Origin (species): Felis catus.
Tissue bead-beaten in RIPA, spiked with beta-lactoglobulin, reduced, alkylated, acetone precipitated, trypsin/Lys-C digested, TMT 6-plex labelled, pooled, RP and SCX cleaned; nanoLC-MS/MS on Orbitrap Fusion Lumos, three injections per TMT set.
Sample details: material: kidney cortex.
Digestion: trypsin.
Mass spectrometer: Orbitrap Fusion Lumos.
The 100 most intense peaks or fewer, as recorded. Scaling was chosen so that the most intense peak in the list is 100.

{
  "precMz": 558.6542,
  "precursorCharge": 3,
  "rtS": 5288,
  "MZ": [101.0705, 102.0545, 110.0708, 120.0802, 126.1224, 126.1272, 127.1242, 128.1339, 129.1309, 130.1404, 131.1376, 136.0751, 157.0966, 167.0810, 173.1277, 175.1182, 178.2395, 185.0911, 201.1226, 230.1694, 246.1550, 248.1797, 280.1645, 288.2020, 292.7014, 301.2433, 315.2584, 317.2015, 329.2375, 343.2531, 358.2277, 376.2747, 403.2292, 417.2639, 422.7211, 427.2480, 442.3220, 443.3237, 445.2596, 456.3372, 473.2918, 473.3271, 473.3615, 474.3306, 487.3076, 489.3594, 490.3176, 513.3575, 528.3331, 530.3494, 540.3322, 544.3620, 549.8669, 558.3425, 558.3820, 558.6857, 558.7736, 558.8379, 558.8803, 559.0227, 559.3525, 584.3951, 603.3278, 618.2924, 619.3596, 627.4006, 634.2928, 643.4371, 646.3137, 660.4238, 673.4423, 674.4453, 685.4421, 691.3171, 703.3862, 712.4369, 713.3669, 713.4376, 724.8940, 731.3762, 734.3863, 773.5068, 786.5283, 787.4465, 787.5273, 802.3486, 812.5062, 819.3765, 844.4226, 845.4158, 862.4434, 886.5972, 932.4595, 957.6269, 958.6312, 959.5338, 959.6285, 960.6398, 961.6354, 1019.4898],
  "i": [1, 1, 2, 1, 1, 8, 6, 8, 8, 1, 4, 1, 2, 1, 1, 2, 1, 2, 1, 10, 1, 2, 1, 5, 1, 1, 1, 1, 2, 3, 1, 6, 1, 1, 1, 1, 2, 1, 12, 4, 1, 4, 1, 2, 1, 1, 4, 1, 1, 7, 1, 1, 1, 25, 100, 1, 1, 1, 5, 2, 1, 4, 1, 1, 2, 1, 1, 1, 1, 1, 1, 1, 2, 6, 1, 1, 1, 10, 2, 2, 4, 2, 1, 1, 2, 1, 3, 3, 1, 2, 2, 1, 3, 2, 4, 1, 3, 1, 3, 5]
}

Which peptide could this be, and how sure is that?
[TMT6plex]-LLQEVQDENK[TMT6plex] (prob. 99%)

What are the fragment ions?
101.0705 -> immonium Q | 102.0545 -> immonium E | 126.1224 -> tag reporter | 126.1272 -> tag reporter | 127.1242 -> tag reporter | 128.1339 -> tag reporter | 129.1309 -> tag reporter | 130.1404 -> tag reporter | 131.1376 -> tag reporter | 230.1694 -> tag ion | 315.2584 -> a1 | 343.2531 -> b1 | 376.2747 -> y1 | 422.7211 -> y5-H2O²⁺ | 456.3372 -> b2 | 473.2918 -> y2-NH3 | 490.3176 -> y2 | 584.3951 -> b3 | 619.3596 -> y3 | 685.4421 -> a4 | 713.4376 -> b4 | 734.3863 -> y4 | 812.5062 -> b5 | 845.4158 -> y5-NH3 | 862.4434 -> y5

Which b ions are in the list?
b1, b2, b3, b4 and b5.